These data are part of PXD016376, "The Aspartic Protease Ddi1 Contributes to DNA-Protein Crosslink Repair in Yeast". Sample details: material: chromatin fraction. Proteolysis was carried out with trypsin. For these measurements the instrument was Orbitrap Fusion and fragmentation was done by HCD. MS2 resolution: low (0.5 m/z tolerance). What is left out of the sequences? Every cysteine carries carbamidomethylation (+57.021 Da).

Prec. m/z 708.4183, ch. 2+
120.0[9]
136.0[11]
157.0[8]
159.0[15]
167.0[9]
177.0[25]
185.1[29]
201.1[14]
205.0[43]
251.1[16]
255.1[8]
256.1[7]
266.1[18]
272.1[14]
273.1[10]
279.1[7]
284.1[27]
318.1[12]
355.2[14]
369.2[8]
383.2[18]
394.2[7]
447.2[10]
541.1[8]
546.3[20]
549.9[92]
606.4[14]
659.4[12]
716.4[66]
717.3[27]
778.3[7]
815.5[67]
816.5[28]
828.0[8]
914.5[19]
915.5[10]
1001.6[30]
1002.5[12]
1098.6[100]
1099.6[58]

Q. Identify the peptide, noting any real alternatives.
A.
  GFLPSVVGIVVYR[Label:13C(6)15N(4)] (99%)

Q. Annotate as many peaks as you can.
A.
120.0  immonium F
136.0  immonium Y
167.0  y1-H2O
177.0  a2
185.1  y1
205.0  b2
318.1  b3
447.2  y3
541.1  y10-H2O^2
546.3  y4
549.9  y10^2
606.4  y11^2
659.4  y5
716.4  y6
717.3  y6 iso1
815.5  y7
816.5  y7 iso1
914.5  y8
915.5  y8 iso1
1001.6  y9
1002.5  y9 iso1
1098.6  y10
1099.6  y10 iso1

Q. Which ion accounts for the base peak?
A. The peak at m/z 1098.6 is the ion y10, which here means the last 10 residues (PSVVGIVVYR), charge 1+.

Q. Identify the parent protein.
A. ADP,ATP carrier protein 2 (PET9, P18239), residues 192 to 204.

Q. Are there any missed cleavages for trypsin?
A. No, none.

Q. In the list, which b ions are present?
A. b2 and b3.